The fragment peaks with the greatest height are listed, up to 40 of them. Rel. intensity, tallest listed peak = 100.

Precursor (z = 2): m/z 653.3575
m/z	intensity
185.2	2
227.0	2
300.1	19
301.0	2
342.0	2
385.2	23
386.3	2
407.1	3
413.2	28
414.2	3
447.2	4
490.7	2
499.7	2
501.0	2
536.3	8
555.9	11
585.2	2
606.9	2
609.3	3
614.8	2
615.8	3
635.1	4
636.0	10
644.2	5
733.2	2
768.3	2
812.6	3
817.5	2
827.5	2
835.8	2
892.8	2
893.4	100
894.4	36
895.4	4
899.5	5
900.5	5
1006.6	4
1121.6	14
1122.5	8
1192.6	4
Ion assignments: 407.1 y3 +PYK; 536.3 y4 +E; 893.4 y7 +PFL; 447.2 y7++; 1006.6 y8 +I; 1121.6 y9 +D; 1192.6 y10 +A; 185.2 b2 +IA; 300.1 b3 +D; 413.2 b4 +I; 899.5 b8; 385.2 a4; 414.2 b4 M+1; 894.4 y7 M+1; 1122.5 y9 M+1
Shortlist:
* IADIPFLEPYK, probability 99%
Mods: none; Calculated mass: 1304.7016 Da; Mass error: -0.9 ppm; Matched intensity: 76%; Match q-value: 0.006; Order not fixed by the main ion series: P5-L7, P9-K11

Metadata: Digestion protease: trypsin. Fragmented using CID. Expect fragment mass errors of up to 0.5 m/z.